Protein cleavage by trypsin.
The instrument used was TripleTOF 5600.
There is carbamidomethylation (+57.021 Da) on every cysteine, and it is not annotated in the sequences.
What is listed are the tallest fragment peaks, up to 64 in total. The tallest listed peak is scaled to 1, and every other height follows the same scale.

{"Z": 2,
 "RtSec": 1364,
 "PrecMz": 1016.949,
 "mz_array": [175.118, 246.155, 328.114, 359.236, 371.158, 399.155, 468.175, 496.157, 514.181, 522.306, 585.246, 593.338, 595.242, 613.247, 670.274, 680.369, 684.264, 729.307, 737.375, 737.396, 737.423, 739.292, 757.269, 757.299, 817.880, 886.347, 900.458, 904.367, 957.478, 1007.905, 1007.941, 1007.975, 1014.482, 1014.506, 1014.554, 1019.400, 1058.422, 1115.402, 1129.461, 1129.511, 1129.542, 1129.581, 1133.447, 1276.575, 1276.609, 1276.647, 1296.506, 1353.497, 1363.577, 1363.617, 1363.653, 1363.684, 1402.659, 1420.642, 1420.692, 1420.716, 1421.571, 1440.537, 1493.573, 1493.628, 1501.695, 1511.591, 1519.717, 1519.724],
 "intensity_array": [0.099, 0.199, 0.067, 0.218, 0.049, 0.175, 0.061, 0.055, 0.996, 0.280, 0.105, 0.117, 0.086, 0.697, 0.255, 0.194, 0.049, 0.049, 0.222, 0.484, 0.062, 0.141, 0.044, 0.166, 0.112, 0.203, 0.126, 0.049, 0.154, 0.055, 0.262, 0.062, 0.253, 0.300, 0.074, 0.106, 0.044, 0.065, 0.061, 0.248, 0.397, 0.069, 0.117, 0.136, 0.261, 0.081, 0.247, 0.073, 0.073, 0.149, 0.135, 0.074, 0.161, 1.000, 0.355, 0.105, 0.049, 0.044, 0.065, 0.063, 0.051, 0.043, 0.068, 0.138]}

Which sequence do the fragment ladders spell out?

The precursor is at m/z 1016.949, its charge is 2+, and its neutral mass is 2031.883 Da.

y ladder, read from the C-terminal end, beginning with water plus a proton (19.018):
y1 175.118: +156.100 = R
y2 246.155: +71.037 = A
y3 359.236: +113.081 = L/I
y4 522.306: +163.070 = Y
y5 593.338: +71.032 = A
y6 680.369: +87.031 = S
y7 737.396: +57.027 = G
y8 900.458: +163.062 = Y
y9 957.478: +57.020 = G
y10 1014.506: +57.028 = G
y11 1129.542: +115.036 = D
y12 1276.609: +147.067 = F
y 1519.717: +243.108 = possibly D + K, or G + W
Difference between MH+ and the last y ion: 513.17 = unidentified residues

Reading from the N-terminal end, the b series starts at a proton (1.007):
b 328.114: +327.107 = unidentified residues
b 399.155: +71.041 = A
b 514.181: +115.026 = D
b 613.247: +99.066 = V
b 670.274: +57.027 = G
b 757.299: +87.025 = S
b 904.367: +147.068 = F
b 1019.400: +115.033 = D
b 1133.447: +114.047 = tentatively N, or G + G
b 1296.506: +163.059 = Y
b 1511.591: +215.085 = possibly N + T, or Q + S

Result: <327.107>ADVGSFDGGYGSAYLAR, incomplete where a mass is shown. L = Leu or Ile.

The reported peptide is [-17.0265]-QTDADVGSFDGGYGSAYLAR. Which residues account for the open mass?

[-17.0265]-QTD weighs 327.107, for the gap of 327.107.
Whole peptide: calculated 2031.881 Da, measured 2031.883.

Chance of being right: 99%
Matched peaks:
175.12  y1
246.16  y2
359.24  y3
522.31  y4
593.34  y5
680.37  y6
737.40  y7
900.46  y8
957.48  y9
1014.51  y10
1129.54  y11
1276.61  y12
1363.62  y13
1420.64  y14
1519.72  y15
817.88  y16^2+
328.11  b3
399.16  b4
514.18  b5
613.25  b6
670.27  b7
757.30  b8
904.37  b9
1019.40  b10
1133.45  b12
1296.51  b13
1353.50  b14
1440.54  b15
1511.59  b16
1402.66  y14-H2O
1501.70  y15-H2O
595.24  b6-H2O
739.29  b8-H2O
886.35  b9-H2O
1058.42  b11-H2O
1493.57  b16-H2O
371.16  a4
729.31  a8
1007.94  parent-H2O^2+